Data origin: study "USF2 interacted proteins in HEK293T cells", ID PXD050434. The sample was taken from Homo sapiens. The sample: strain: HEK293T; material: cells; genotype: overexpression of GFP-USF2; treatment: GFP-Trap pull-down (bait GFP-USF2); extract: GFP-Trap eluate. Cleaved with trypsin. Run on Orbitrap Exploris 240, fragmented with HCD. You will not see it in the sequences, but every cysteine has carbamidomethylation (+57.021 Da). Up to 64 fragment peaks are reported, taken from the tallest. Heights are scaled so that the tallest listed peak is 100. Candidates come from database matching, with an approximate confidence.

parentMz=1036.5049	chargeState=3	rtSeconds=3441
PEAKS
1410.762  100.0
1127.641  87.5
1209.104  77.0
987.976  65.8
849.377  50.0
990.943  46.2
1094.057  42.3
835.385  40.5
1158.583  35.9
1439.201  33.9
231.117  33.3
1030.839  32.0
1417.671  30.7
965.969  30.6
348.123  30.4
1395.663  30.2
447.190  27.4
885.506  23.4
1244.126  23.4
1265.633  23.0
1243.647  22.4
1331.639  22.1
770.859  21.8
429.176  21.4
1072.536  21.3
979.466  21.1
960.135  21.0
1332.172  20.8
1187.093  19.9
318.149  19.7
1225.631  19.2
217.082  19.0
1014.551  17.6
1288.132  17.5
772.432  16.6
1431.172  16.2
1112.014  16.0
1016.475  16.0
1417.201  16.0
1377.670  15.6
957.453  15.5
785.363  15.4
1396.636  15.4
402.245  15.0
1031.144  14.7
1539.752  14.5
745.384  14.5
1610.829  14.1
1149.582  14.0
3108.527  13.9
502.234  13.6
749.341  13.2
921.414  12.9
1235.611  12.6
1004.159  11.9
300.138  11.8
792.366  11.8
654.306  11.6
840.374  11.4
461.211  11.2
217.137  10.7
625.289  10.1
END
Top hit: VMSEMLTELVPTQAEPADLELLQELNR + a calcium ion in place of two protons (+37.947 Da) (site open) - highly likely
Fragment annotation: 402.245 (y3), 772.432 (y6), 885.506 (y7), 1014.551 (y8), 1127.641 (y9), 1410.762 (y12), 987.976 (y17(2+)), 1094.057 (y19(2+)), 1158.583 (y20(2+)), 1209.104 (y21(2+)), 1265.633 (y22(2+)), 1395.663 (y24(2+)), 1439.201 (y25(2+)), 231.117 (b2), 318.149 (b3), 447.190 (b4), 792.366 (b7), 921.414 (b8), 1331.639 (b12), 1225.631 (y10-17), 979.466 (y17-17(2+)), 1149.582 (y20-18(2+)), 300.138 (b3-18), 429.176 (b4-18), 1016.475 (b9-18), 1030.839 (parent-17(3+)), 217.082 (internal SE), 348.123 (internal MSE)